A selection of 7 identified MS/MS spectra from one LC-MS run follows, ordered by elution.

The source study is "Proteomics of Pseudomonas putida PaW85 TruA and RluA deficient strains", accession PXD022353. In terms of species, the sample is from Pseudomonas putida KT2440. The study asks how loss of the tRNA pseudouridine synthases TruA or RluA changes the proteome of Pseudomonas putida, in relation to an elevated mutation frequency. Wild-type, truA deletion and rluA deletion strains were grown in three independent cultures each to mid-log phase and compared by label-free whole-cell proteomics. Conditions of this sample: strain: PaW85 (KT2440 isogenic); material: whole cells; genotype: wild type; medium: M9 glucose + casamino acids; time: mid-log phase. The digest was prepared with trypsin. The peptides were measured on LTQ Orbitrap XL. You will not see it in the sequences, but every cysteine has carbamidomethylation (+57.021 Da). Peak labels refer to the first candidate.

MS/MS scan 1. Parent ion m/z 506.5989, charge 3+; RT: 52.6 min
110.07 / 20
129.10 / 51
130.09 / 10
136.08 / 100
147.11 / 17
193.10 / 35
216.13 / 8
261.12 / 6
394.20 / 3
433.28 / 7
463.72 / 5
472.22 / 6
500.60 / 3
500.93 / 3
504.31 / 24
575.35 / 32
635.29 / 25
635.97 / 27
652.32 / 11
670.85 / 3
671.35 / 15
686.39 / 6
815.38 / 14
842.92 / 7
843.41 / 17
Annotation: {"y1": 147.11, "y4": 433.28, "y5": 504.31, "y6": 575.35, "b5": 652.32, "b6": 815.38, "b7^2+": 472.22, "y1-18": 129.10, "y1-17": 130.09, "y7-17": 686.39, "b5-17": 635.29, "b7-17^2+": 463.72, "precursor-18^3+": 500.60, "precursor-17^3+": 500.93, "int. SK": 216.13, "imm. Y": 136.08}
Call: QFRGYYQAAASKK
ID confidence: firm
Lower-ranked matches: none found
Bond coverage: 6 of 12
Protein: Small ribosomal subunit protein uS4 (rpsD, Q88QL2)
Order not fixed by the main ion series: Q1-Y5, A10-K12

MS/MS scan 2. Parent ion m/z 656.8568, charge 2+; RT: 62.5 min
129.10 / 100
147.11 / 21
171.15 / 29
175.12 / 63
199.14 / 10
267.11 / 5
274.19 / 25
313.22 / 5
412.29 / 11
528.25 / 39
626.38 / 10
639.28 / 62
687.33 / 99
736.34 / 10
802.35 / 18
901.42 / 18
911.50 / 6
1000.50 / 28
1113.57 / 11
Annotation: {"y1": 147.11, "y7": 687.33, "y8": 802.35, "y9": 901.42, "y10": 1000.50, "y11": 1113.57, "b3": 313.22, "b4": 412.29, "b6": 626.38, "y1-18": 129.10}
Call: KAIVVDPGGDVDK
ID confidence: firm
Lower-ranked matches: none found
Bond coverage: 6 of 12
Protein: Metallo-beta-lactamase family protein (PP_0772, Q88PS6)
Order not fixed by the main ion series: K1-A2, P7-D12

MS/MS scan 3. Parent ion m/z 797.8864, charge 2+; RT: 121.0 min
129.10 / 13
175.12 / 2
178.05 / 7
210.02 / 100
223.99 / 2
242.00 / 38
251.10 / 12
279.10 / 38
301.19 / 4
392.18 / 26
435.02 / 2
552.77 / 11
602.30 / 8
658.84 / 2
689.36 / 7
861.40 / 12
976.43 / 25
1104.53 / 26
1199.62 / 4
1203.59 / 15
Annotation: {"y1": 175.12, "y5": 689.36, "y7": 861.40, "y8": 976.43, "y9": 1104.53, "y9^2+": 552.77, "y10": 1203.59, "y10^2+": 602.30, "y11^2+": 658.84, "b2": 279.10, "b3": 392.18, "a2": 251.10}
Call: DYIVKDGDVMHFR
ID confidence: firm
Lower-ranked matches: none found
Bond coverage: 7 of 12
Protein: Ribosome-binding ATPase YchF (ychF, Q88PX9)
Order not fixed by the main ion series: D1-Y2, G7-D8, V9-F12

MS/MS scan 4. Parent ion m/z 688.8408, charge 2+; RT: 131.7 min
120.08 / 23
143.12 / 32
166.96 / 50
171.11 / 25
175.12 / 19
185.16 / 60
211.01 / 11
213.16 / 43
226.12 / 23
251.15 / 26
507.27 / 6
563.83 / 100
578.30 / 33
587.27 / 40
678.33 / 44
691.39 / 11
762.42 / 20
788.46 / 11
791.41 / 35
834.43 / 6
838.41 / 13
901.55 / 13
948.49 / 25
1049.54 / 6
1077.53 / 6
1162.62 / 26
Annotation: {"y1": 175.12, "y4": 507.27, "y5": 578.30, "y6": 691.39, "y7": 762.42, "y9": 948.49, "y10": 1077.53, "b2": 171.11, "a2": 143.12, "imm. F": 120.08}
Call: GLEEGEAIAFGQR
ID confidence: firm
Lower-ranked matches: none found
Bond coverage: 8 of 12
Protein: Ribokinase (rbsK, Q88K34)
Order not fixed by the main ion series: G1-L2, G5-E6, F10-Q12

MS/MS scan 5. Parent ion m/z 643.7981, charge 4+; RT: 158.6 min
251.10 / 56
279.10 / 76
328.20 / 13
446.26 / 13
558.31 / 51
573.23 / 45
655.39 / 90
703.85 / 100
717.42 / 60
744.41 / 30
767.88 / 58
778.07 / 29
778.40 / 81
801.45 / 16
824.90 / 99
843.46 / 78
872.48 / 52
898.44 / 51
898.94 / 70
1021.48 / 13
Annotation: {"y4": 446.26, "y11^2+": 703.85, "y13^2+": 767.88, "y14^2+": 824.90, "y15^2+": 898.44, "y17^2+": 1021.48, "y15^2+ 13C": 898.94}
Call: TSDNLDMFNGAPDRYDWKLEGK
ID confidence: good
Lower-ranked matches: none found
Bond coverage: 6 of 21
Protein: DUF1329 domain-containing protein (PP_0766, Q88PT2)
Order not fixed by the main ion series: T1-L5, D6-M7, G10-A11, P12-K18, L19-K22

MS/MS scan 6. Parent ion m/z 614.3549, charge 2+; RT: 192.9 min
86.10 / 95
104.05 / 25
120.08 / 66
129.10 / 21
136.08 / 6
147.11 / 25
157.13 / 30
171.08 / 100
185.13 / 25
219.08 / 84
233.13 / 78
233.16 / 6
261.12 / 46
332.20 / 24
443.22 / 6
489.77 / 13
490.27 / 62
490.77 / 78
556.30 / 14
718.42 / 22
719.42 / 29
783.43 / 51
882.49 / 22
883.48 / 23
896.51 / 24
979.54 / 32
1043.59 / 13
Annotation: {"y3": 443.22, "y4": 556.30, "y6": 783.43, "y7": 896.51, "y8": 1043.59, "b2": 185.13, "b3": 332.20, "a2": 157.13, "imm. L/I": 86.10, "imm. M": 104.05, "imm. F": 120.08}
Call: ALFINLLHMR
ID confidence: firm
Lower-ranked matches: none found
Bond coverage: 5 of 9
Protein: Chromosome partitioning protein ParA (PP_0693, Q88Q05)
Order not fixed by the main ion series: A1-L2, N5-L6, H8-R10

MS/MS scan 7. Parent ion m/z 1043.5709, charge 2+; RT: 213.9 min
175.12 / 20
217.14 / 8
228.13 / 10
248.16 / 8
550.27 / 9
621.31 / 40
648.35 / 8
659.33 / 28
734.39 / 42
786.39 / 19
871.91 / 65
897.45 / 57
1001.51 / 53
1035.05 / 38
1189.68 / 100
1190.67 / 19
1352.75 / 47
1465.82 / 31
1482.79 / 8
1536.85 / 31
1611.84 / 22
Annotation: {"y2": 248.16, "y6": 648.35, "y11": 1189.68, "y12": 1352.75, "y13": 1465.82, "y14": 1536.85, "b2": 228.13, "b5": 550.27, "b6": 621.31, "b7": 734.39, "b8": 897.45, "precursor-17^2+": 1035.05}
Call: NIGQHALYPLFIASLAETK
ID confidence: good
Lower-ranked matches: none found
Bond coverage: 7 of 18
Protein: NADH-quinone oxidoreductase subunit G (nuoG, Q88FH2)
Order not fixed by the main ion series: N1-I2, G3-H5, P9-A13, S14-E17, T18-K19